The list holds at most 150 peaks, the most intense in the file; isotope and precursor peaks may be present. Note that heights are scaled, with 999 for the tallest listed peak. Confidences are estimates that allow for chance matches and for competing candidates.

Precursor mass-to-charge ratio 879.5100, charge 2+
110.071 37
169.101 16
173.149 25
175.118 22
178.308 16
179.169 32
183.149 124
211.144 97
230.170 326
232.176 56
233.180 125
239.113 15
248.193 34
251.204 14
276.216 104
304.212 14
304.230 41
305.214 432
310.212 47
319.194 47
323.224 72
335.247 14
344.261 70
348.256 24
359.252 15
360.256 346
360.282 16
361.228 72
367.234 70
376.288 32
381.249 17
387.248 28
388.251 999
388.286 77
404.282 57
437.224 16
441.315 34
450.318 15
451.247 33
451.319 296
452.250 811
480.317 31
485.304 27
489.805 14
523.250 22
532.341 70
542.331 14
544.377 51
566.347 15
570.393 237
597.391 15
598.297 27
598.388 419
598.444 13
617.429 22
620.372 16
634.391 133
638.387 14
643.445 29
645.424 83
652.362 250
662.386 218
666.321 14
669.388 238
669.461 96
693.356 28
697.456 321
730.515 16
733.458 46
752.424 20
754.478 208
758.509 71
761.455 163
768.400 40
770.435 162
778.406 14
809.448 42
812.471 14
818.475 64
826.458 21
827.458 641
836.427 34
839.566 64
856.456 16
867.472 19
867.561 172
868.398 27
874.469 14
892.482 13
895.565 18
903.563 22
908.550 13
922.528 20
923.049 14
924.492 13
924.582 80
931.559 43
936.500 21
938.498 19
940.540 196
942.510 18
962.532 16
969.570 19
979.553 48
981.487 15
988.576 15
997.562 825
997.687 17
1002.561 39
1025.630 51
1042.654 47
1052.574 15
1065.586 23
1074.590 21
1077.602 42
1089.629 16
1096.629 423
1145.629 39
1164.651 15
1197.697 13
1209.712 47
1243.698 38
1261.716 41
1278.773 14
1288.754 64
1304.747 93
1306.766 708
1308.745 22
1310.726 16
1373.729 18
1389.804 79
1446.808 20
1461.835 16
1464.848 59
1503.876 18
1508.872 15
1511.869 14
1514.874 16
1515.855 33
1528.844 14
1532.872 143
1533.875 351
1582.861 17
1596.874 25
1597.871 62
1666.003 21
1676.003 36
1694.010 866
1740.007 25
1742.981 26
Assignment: [+304.2071]-M[+15.9949]PIVGLGTW[+31.9898]K[+304.2071] (fair, 80%); alternatively [+304.2071]-M[+15.9949]PLVGLGTW[+31.9898]K[+304.2071] (speculative, 5%)
Observed mass: 1757.005 Da
Interpreted peaks for the first candidate:
m/z 997.56: y6
m/z 452.25: b1
m/z 1306.77: y9
m/z 827.46: y4
m/z 305.21: intact tag
m/z 1096.63: y7
m/z 598.39: b3-CH4SO
m/z 697.46: b4-CH4SO
m/z 451.32: y1
m/z 652.36: y2-NH3
m/z 669.39: y2
m/z 662.39: b3
m/z 754.48: b5-CH4SO
m/z 940.54: y5
m/z 867.56: b6-CH4SO
m/z 761.46: b4
m/z 770.44: y3
m/z 634.39: a3
m/z 183.15: internal PI-CO
m/z 211.14: internal PI
m/z 924.58: b7-CH4SO
m/z 367.23: internal PIVG
m/z 1288.75: y9-H2O
m/z 818.48: b5
m/z 1025.63: b8-CH4SO
m/z 979.55: y6-H2O
m/z 310.21: internal PIV
m/z 1209.71: y8
m/z 733.46: a4
m/z 931.56: b6
m/z 809.45: y4-H2O
m/z 1243.70: b9-CH4SO
m/z 480.32: internal PIVGL
m/z 485.30: b2-CH4SO
m/z 903.56: a6
m/z 922.53: y5-H2O
m/z 752.42: y3-H2O
m/z 1089.63: b8
m/z 988.58: b7

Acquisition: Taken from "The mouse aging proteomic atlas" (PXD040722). Sample from Mus musculus. Sample details: strain: C57BL/6J; genotype: wild type; mixed in run: ages 6, 15, 24 and 30 months. Digest: trypsin. Data were collected on Orbitrap Fusion Lumos.